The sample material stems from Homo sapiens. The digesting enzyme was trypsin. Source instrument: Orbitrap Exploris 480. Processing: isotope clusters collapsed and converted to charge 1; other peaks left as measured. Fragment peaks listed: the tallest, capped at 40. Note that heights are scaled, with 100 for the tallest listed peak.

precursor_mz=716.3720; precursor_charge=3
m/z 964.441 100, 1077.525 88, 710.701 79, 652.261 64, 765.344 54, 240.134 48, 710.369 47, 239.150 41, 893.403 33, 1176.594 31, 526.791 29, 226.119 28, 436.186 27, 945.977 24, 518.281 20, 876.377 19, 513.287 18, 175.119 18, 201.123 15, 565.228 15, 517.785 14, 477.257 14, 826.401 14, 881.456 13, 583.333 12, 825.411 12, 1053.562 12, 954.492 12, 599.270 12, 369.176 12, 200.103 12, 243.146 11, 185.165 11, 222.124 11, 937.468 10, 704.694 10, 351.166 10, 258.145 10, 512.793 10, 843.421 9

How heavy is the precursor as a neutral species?
Result 2146.094 Da; calc: (m/z − 1.00728) × 3.

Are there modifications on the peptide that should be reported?
Modified: yes (carbamidomethylation on C16).

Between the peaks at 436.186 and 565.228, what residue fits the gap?
Peak-to-peak difference 129.042; matches glutamate (E), residue mass 129.043.

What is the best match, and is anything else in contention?
QKETELNKVIAQLSEC[Carbamidomethyl]EK (99%)

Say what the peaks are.
int AQ (200.10); int LS (201.12); b2-H2O (239.15); b2-NH3 (240.13); int NK (243.15); y2-H2O (258.15); b3-NH3 (369.18); y3 (436.19); b8-H2O 2+ (477.26); b9-H2O 2+ (526.79); y4 (565.23); b10-H2O 2+ (583.33); b5-NH3 (599.27); y5 (652.26); parent-H2O 3+ (710.37); parent-NH3 3+ (710.70); y6 (765.34); b7-H2O (825.41); b7-NH3 (826.40); b7 (843.42); y7-NH3 (876.38); y15 2+ (881.46); y7 (893.40); y16-NH3 2+ (937.47); y16 2+ (945.98); b8-NH3 (954.49); y8 (964.44); b9-NH3 (1053.56); y9 (1077.53); y10 (1176.59)